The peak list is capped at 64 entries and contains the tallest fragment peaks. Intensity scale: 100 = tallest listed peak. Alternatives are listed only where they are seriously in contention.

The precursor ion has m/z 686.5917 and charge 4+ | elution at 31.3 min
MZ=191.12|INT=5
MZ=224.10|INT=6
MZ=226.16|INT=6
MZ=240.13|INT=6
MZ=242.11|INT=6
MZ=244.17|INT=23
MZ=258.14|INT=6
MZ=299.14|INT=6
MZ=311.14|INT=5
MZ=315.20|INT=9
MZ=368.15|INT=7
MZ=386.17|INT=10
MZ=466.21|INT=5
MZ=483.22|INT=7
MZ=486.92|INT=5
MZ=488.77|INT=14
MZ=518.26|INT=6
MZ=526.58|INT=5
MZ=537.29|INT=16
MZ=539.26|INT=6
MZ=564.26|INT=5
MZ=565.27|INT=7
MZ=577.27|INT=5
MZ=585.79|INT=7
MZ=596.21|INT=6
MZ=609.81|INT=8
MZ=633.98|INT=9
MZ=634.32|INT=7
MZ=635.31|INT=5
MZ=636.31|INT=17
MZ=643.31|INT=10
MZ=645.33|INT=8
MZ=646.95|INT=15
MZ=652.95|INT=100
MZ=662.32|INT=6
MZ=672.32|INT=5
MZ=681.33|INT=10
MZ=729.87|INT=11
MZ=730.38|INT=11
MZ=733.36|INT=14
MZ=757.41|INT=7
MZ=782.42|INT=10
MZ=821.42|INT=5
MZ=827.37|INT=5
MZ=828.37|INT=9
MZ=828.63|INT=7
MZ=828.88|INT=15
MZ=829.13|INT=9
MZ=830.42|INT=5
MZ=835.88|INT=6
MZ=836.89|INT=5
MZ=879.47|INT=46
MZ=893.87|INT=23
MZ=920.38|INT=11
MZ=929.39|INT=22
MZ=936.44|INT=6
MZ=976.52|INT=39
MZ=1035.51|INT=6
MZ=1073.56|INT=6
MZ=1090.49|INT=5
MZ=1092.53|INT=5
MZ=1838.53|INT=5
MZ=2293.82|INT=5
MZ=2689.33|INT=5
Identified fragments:
224.10,internal PSG-H2O
226.16,y2-H2O
242.11,internal PSG
244.17,y2
315.20,y3
386.17,internal PSGSG
466.21,internal PSGSH
483.22,internal PSGSGP
486.92,y16^3
488.77,y10^2
518.26,b9^2
537.29,y11^2
565.27,internal PSGSHV
643.31,b11^2
729.87,y16^2
730.38,y16^2 iso1
782.42,y8
827.37,b16-NH3^2
835.88,b16^2
879.47,y9
936.44,y19^2
976.52,y10
1035.51,b9
1073.56,y11
Hits:
1. VDKKNEGTYYSPSGSGPPPSGSHVAPK [fairly confident]
Mods: none | Monoisotopic mass: 2742.3249 Da | Mass error: +4.7 ppm | Matched intensity: 40% | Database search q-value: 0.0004 | Protein's organism: Bos taurus | Order not fixed by the main ion series: V1-T8, Y10-S11, P12-G16, S20-V24, P26-K27

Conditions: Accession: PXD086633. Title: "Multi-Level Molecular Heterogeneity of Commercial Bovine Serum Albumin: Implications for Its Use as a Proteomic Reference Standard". Derived from Bos taurus. Sample details: material: commercial serum albumin preparation; commercial source: VWR; extract: reduced, carbamidomethylated, trypsin digest. Enzyme: trypsin. Instrument and fragmentation method: Q Exactive, HCD.